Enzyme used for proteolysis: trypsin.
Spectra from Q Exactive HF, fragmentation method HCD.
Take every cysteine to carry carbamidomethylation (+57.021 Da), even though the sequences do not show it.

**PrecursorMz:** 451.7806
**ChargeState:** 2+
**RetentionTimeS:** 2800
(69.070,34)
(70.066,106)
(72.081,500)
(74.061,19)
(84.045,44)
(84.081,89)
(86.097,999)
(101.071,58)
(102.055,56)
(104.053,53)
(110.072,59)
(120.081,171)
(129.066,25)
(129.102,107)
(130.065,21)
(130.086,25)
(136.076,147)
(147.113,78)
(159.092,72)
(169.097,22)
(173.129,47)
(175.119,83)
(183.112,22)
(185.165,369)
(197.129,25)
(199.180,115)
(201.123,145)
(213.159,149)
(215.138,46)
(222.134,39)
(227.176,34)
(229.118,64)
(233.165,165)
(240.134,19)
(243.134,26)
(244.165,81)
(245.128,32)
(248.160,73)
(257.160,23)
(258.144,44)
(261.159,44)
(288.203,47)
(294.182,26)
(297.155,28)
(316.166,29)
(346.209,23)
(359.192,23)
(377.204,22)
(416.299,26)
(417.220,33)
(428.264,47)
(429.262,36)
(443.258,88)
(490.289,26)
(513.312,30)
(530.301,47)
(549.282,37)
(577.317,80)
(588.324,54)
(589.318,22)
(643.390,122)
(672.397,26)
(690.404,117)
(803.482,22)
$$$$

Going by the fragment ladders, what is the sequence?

Given a precursor m/z of 451.7806 and a charge of 2+, the neutral mass equals 901.547 Da.

y ladder from the C-terminus, baseline water + proton = 19.018:
y1 147.113: +128.095 = K
y2 248.160: +101.047 = T
y3 377.204: +129.044 = E
y4 490.289: +113.085 = L/I
y5 577.317: +87.028 = S
y6 690.404: +113.087 = L/I
y7 803.482: +113.078 = L/I
How far from the last y ion to MH+? 99.07 = V

So the match is VLLSLETK, and its mass works out to 901.548 Da. The ladders do not distinguish L from I.

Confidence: firm
Peak identities: y1+ at 147.113, y2+ at 248.160, y3+ at 377.204, y4+ at 490.289, y5+ at 577.317, y6+ at 690.404, y7+ at 803.482, b2+ at 213.159, y1-H2O+ at 129.102, y1-NH3+ at 130.086, y3-H2O+ at 359.192, y6-H2O+ at 672.397, a2+ at 185.165, internal LS-CO at 173.129, internal LS-H2O at 183.112, internal LL-CO at 199.180, internal LS at 201.123, internal LE-CO at 215.138, internal LL at 227.176, internal LE at 243.134, Imm-V at 72.081, Imm-T at 74.061, Imm-E-H2O at 84.045, Imm-K-NH3 at 84.081, Imm-L/I at 86.097, Imm-E at 102.055